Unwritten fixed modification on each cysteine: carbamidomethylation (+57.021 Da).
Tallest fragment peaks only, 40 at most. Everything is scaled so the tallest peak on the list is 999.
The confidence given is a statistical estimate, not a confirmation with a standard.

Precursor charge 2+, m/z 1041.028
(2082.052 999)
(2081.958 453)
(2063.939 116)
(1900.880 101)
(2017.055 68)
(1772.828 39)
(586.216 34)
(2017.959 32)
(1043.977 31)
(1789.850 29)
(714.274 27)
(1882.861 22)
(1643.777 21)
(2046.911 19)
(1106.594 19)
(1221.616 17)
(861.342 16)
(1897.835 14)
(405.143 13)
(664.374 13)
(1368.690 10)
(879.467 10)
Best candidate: GPGTM(+15.99)WSPTHVQVTVLQAR
Match confidence: 60%
Next best: none
Explained peaks: no ion series assigned

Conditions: Sampled organism(s): Mus musculus. Recorded for this sample: treatment: proximity-dependent biotinylation of Lima1 interactors; extract: anti-biotin antibody enrichment of biotinylated peptides. Digestion: trypsin. Measured on timsTOF Pro. Fragment m/z values are singly charged equivalents where a charge could be assigned, and as recorded otherwise.